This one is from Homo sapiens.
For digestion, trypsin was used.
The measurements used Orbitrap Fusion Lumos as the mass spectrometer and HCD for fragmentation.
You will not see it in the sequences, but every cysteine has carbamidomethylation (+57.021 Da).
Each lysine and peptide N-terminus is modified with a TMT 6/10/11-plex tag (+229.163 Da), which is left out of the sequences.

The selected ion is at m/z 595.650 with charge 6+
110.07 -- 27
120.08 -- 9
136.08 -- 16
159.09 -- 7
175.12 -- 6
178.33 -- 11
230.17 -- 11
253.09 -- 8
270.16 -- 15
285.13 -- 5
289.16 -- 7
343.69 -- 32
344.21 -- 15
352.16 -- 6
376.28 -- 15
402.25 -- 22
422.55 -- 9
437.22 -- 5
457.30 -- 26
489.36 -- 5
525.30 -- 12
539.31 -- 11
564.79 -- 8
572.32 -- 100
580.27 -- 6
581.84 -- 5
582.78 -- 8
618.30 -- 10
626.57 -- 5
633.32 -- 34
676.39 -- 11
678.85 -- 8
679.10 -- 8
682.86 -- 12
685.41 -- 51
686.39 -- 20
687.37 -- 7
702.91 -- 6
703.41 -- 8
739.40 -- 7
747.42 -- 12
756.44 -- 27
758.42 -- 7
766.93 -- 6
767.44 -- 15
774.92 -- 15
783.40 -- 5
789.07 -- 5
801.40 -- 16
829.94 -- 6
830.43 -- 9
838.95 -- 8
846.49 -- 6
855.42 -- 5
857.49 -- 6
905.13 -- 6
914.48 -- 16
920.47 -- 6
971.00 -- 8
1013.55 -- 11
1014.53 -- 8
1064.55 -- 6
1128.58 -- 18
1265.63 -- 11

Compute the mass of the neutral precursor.
It is 3567.856 Da, since (m/z − 1.00728) × 6 gives that value.

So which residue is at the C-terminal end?
Arginine (R)

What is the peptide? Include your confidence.
1. NIDLATPLHHTWTYQALVHDVLDFHLNR (confidence 99%)

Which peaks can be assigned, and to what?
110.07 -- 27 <H immonium>
120.08 -- 9 <F immonium>
136.08 -- 16 <Y immonium>
159.09 -- 7 <W immonium>
175.12 -- 6 <y_1>
178.33 -- 11 <?>
230.17 -- 11 <whole tag>
253.09 -- 8 <int HD>
270.16 -- 15 <y_4 2+>
285.13 -- 5 <int FH>
289.16 -- 7 <y_2>
343.69 -- 32 <y_5 2+>
344.21 -- 15 <b_1>
352.16 -- 6 <int VHD>
376.28 -- 15 <?>
402.25 -- 22 <y_3>
422.55 -- 9 <y_10 3+>
437.22 -- 5 <?>
457.30 -- 26 <b_2>
489.36 -- 5 <?>
525.30 -- 12 <?>
539.31 -- 11 <y_4>
564.79 -- 8 <y_9 2+>
572.32 -- 100 <b_3>
580.27 -- 6 <?>
581.84 -- 5 <?>
582.78 -- 8 <?>
618.30 -- 10 <?>
626.57 -- 5 <?>
633.32 -- 34 <y_10 2+>
676.39 -- 11 <?>
678.85 -- 8 <?>
679.10 -- 8 <?>
682.86 -- 12 <y_11 2+>
685.41 -- 51 <b_4>
686.39 -- 20 <?>
687.37 -- 7 <?>
702.91 -- 6 <?>
703.41 -- 8 <?>
739.40 -- 7 <y_12 2+>
747.42 -- 12 <?>
756.44 -- 27 <b_5>
758.42 -- 7 <?>
766.93 -- 6 <?>
767.44 -- 15 <?>
774.92 -- 15 <y_13 2+>
783.40 -- 5 <y_6-H2O>
789.07 -- 5 <y_19 3+>
801.40 -- 16 <y_6>
829.94 -- 6 <y_14-H2O 2+>
830.43 -- 9 <y_14-NH3 2+>
838.95 -- 8 <y_14 2+>
846.49 -- 6 <?>
855.42 -- 5 <?>
857.49 -- 6 <b_6>
905.13 -- 6 <?>
914.48 -- 16 <y_7>
920.47 -- 6 <y_15 2+>
971.00 -- 8 <y_16 2+>
1013.55 -- 11 <y_8>
1014.53 -- 8 <?>
1064.55 -- 6 <?>
1128.58 -- 18 <y_9>
1265.63 -- 11 <y_10>

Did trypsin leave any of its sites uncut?
None.

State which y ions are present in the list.
y1, y2, y3, y4, y5, y6, y7, y8, y9, y10, y11, y12, y13, y14, y15, y16 and y19.